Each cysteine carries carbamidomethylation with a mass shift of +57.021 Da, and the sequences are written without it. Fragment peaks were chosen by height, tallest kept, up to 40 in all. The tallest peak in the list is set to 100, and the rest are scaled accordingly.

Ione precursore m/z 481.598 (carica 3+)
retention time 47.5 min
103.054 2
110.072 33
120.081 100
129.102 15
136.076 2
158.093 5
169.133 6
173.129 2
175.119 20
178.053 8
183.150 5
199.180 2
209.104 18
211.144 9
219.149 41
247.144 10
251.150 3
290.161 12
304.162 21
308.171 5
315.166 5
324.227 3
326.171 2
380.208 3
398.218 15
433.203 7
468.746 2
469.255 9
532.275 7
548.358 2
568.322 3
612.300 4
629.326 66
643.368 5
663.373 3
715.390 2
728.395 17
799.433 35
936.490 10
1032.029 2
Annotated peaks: 175.119 is y1+ +R, 304.162 is y2+ +E, 433.203 is y3+ +E, 532.275 is y4+ +V, 629.326 is y5+ +P, 315.166 is y5++, 728.395 is y6+ +V, 799.433 is y7+ +A, 936.490 is y8+ +H, 468.746 is y8++, 247.144 is b2+ +FV, 715.390 is b6+, 158.093 is y1-NH3+, 612.300 is y5-NH3+, 219.149 is a2+, 209.104 is HA internal, 251.150 is IH internal, 308.171 is HAV internal, 326.171 is PVE internal, 398.218 is FIH internal, 469.255 is FIHA internal, 110.072 is immonium H, 120.081 is immonium F
Potential peptides:
1. FVFIHAVPVEER, probability 99%
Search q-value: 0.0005; Protein match: Heterogeneous nuclear ribonucleoprotein U-like protein 2 (Hnrnpul2, Q00PI9); Position in protein: 426-437; Specificity: one end was not made by the enzyme; Stretches of unproven order: F1-V2, F3-I4

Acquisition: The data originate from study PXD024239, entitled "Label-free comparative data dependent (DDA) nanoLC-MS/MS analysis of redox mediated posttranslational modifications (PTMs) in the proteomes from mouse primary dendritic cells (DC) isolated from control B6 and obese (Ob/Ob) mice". Material from Mus musculus was analysed. The study asks whether obesity and type 2 diabetes-like metabolic conditions increase glycation, glycoxidation and carbonylation of proteins in antigen presenting cells. Dendritic cells were isolated from leptin-deficient Ob/Ob mice and age-matched C57BL/6 controls in biological triplicates, and label-free bottom-up proteomics mapped redox-mediated post-translational modifications. The sample was digested using trypsin. Mass spectrometer: Q Exactive HF.